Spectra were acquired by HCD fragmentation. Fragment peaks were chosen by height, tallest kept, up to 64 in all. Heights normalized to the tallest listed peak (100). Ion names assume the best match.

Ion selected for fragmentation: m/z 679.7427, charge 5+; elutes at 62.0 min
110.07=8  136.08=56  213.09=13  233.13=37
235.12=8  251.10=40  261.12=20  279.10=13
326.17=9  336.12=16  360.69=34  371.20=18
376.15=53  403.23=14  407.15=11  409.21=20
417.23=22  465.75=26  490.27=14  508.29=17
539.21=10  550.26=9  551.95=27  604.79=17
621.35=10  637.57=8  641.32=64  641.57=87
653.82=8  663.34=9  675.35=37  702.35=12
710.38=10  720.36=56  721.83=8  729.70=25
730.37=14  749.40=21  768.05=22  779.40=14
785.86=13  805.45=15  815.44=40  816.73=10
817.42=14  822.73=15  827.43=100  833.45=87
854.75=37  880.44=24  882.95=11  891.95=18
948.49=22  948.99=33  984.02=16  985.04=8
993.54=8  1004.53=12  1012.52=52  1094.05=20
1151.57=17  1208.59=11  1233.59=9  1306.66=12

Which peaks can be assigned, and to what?
* 371.20 = y(3) +HSK
* 621.35 = y(5) +LH
* 749.40 = y(6) +Q
* 880.44 = y(7) +M
* 1306.66 = y(11)
* 710.38 = y(12)++ +I
* 827.43 = y(14)++ +PH
* 551.95 = y(14)+++
* 891.95 = y(15)++ +E
* 948.49 = y(16)++ +L
* 984.02 = y(17)++ +A
* 1012.52 = y(18)++ +G
* 675.35 = y(18)+++
* 1094.05 = y(19)++ +Y
* 729.70 = y(19)+++
* 1151.57 = y(20)++ +D
* 768.05 = y(20)+++
* 854.75 = y(22)+++ +PY
* 720.36 = b(6)
* 360.69 = b(6)++
* 833.45 = b(7) +L
* 417.23 = b(7)++
* 465.75 = b(8)++ +P
* 1208.59 = b(10) +YD
* 604.79 = b(10)++
* 882.95 = y(15)-H2O++
* 490.27 = b(4)-H2O
* 702.35 = b(6)-H2O
* 815.44 = b(7)-H2O
* 805.45 = a(7)
* 213.09 = PD internal
* 233.13 = PY-CO internal
* 235.12 = PH internal
* 251.10 = YD-CO internal
* 261.12 = PY internal
* 279.10 = YD internal
* 326.17 = LPD internal
* 336.12 = DYG internal
* 376.15 = PYD internal
* 407.15 = DYGA internal
* 539.21 = PYDY internal
* 110.07 = imm(H)
* 136.08 = imm(Y)
* 948.99 = y(16)++ 13C

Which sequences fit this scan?
(+42.01)-KHSLPDLPYDYGALEPHINAQIMQLHHSK, probability 99%

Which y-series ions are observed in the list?
y3, y5, y6, y7, y11, y12, y14, y15, y16, y17, y18, y19, y20 and y22.

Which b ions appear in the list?
b6, b7, b8 and b10.

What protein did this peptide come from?
Superoxide dismutase [Mn], mitochondrial (SOD2, P04179), residues 25 to 53.

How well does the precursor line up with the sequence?
Expected m/z 679.7458; deviation -4.6 ppm.